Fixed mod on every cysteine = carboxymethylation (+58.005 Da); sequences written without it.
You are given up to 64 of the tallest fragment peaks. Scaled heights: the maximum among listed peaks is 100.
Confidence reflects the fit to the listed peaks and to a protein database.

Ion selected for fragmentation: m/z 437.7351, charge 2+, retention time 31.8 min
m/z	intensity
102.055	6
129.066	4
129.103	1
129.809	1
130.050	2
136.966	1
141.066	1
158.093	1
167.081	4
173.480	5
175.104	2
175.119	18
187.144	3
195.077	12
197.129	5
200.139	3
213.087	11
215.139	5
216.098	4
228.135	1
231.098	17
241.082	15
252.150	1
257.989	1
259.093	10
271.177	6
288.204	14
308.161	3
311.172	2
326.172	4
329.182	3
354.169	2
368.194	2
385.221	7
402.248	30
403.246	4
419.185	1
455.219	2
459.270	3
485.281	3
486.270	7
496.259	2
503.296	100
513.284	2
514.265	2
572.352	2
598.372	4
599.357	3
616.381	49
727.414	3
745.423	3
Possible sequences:
1. EEITNLR: 0.99
Mods: none
Precursor error: +0.1 ppm
Explained intensity: 82%
Backbone bonds with an ion: 6 of 6
Ions assigned: 102.055 = a1; 158.093 = y1-NH3; 175.119 = y1; 187.144 = internal IT-CO; 197.129 = internal IT-H2O; 200.139 = internal NL-CO; 215.139 = internal IT; 216.098 = internal TN; 228.135 = internal NL; 231.098 = a2; 241.082 = b2-H2O; 252.150 = y4^2; 259.093 = b2; 271.177 = y2-NH3; 288.204 = y2; 311.172 = internal ITN-H2O; 329.182 = internal ITN; 354.169 = b3-H2O; 385.221 = y3-NH3; 402.248 = y3; 455.219 = b4-H2O; 485.281 = y4-H2O; 486.270 = y4-NH3; 503.296 = y4; 598.372 = y5-H2O; 599.357 = y5-NH3; 616.381 = y5; 727.414 = y6-H2O; 745.423 = y6

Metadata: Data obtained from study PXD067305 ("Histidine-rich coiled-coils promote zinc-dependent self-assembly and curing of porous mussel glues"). Sampled organism(s): Mytilus edulis. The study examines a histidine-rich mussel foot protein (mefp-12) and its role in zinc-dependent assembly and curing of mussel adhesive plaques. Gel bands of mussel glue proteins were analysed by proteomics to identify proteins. The digest was prepared with trypsin. Acquisition instrument: Orbitrap Fusion.